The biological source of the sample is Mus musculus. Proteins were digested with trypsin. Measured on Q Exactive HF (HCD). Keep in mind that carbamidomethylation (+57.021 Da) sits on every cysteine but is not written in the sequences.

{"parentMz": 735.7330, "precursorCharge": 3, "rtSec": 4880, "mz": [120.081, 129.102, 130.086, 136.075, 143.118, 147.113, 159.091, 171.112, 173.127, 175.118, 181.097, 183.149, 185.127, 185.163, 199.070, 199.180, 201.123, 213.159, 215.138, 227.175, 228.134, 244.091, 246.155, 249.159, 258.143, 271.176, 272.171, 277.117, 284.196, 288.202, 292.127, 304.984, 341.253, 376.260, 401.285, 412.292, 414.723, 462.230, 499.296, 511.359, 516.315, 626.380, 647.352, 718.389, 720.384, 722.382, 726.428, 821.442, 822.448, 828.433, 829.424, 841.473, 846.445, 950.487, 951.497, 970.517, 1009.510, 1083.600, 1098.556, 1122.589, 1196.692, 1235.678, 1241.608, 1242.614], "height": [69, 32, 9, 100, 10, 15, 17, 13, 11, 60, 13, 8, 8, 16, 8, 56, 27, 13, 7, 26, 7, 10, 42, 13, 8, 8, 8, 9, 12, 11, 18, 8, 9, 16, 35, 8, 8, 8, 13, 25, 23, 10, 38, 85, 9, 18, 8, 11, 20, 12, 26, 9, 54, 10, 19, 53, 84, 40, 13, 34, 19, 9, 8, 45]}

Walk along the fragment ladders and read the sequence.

For the precursor at m/z 735.7330 in charge state 3+, the neutral mass is 2204.177 Da.

With water plus a proton (19.018) as the starting point, the y ladder from the C-terminus reads:
y1 175.118: +156.100 = R
y2 288.202: +113.084 = L/I
y3 401.285: +113.083 = L/I
y4 516.315: +115.030 = D
y5 647.352: +131.037 = M
y6 718.389: +71.037 = A
y7 846.445: +128.056 = Q
y8 1009.510: +163.065 = Y
y9 1122.589: +113.079 = L/I
y10 1235.678: +113.089 = L/I
Delta (MH+ - last y): 969.51 = a gap, left open

We read the b series from the N-terminus, starting from a proton (1.007):
b ion 341.253: +340.246 = a gap, left open
b ion 412.292: +71.039 = A
b ion 511.359: +99.067 = V
b ion 626.380: +115.021 = D
b ion 841.473: +215.093 = maybe N + T, or Q + S; order not shown
b ion 970.517: +129.044 = E
b ion 1083.600: +113.083 = L/I
b ion 1196.692: +113.092 = L/I

What the steps support is <gap 340.246>AVD<gap 215.093>ELLYQAMDLLR; they leave the rest open. Each L may be isoleucine.

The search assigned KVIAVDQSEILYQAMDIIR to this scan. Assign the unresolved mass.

340.246 = KVI (calculated 340.247)
215.093 = QS (calculated 215.091)
Its calculated mass is 2204.187 Da, and the precursor gives 2204.177.

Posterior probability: 99%
Interpreted peaks:
mz,ion
136.075,imm Y
143.118,int(AV-28)
171.112,int(AV)
175.118,y1
185.127,int(IA)
185.163,int(VI-28)
213.159,int(VI)
244.091,int(DQ)
271.176,y2-17
288.202,y2
292.127,int(YQ)
341.253,b3
401.285,y3
412.292,b4
414.723,y7-18^2
511.359,b5
516.315,y4
626.380,b6
647.352,y5
718.389,y6
828.433,y7-18
829.424,y7-17
841.473,b8
846.445,y7
950.487,b17-18^2
970.517,b9
1009.510,y8
1083.600,b10
1122.589,y9
1196.692,b11
1235.678,y10
Likely also present: LLGSFEVFITDAR [z=2] - b2 227.175, y2 246.155, b3 284.196, y4 462.230, y6 722.382, y7 821.442, y11 1241.608